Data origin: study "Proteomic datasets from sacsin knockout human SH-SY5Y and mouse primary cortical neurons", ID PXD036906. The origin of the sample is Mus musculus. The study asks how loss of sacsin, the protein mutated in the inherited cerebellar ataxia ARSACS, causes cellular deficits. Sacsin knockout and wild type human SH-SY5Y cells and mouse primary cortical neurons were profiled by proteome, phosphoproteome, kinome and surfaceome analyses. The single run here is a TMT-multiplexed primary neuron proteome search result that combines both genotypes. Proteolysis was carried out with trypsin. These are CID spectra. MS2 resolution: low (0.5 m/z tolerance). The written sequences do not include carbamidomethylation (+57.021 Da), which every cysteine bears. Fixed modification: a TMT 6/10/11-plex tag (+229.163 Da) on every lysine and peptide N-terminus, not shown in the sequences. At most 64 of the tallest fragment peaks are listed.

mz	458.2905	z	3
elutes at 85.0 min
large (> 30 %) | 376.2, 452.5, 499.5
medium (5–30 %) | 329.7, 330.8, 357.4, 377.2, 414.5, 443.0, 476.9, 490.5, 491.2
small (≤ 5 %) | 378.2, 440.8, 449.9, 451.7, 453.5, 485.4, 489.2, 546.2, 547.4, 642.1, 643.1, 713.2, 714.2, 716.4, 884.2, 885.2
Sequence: GLELANGIK
How sure: high
Not ruled out: none in contention
Modified residues: only the fixed ones | Chemical formula: C56[13C]8H111N13[15N]2O17 | Theoretical neutral mass: 1371.8491 Da | Precursor mass error: +0.4 ppm | Bonds covered: 5 of 8 | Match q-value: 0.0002 | Species: Mus musculus | Stretches of unproven order: G1-L4
Annotated peaks:
- y1, 376.2
- y1 13C, 377.2
- b7^2+, 443.0
- precursor-H2O^3+, 452.5
- y2, 489.2
- b8-H2O^2+ or b8-NH3^2+, 490.5
- b8^2+, 499.5
- y3, 546.2
- y3 13C, 547.4
- b4, 642.1
- b5, 713.2
- b5 13C, 714.2
- b7, 884.2
- b7 13C, 885.2